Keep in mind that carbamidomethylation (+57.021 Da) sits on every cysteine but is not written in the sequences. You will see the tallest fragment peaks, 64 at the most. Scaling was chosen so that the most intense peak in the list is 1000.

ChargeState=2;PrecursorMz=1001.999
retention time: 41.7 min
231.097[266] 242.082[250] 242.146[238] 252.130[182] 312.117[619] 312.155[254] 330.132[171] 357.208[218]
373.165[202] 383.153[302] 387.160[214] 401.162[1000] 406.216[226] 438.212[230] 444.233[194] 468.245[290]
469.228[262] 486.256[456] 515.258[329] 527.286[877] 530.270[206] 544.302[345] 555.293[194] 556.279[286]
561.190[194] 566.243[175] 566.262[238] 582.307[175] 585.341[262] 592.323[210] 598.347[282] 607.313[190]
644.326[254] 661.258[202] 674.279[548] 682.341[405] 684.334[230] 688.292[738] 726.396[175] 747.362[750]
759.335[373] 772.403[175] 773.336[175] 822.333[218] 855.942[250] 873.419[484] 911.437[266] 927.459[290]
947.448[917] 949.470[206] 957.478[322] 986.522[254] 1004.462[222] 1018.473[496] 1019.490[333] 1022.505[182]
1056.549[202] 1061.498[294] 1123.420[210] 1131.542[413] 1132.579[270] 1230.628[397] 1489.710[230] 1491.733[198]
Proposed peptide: EEAAICVVLAAEGYPDAPK, firm, 99%
Mods: only the fixed ones
Theoretical neutral mass: 2001.9717 Da
Share of listed intensity explained: 37%
Bond coverage: 10 of 18
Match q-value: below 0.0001
Assignments: 231.097: a2; 312.117: b3-18; 330.132: b3; 383.153: b4-18; 401.162: b4; 527.286: y5; 607.313: y12-17^2+; 674.279: b6; 747.362: y7; 773.336: b7; 947.448: y9; 1018.473: y10; 1056.549: b10; 1131.542: y11; 1230.628: y12; 1489.710: y14

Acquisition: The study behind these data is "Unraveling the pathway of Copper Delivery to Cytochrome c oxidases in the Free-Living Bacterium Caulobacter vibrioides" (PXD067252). organism=Caulobacter vibrioides NA1000. The sample: strain: NA1000; material: whole cells. For digestion, trypsin was used. Instrument used: timsTOF Pro.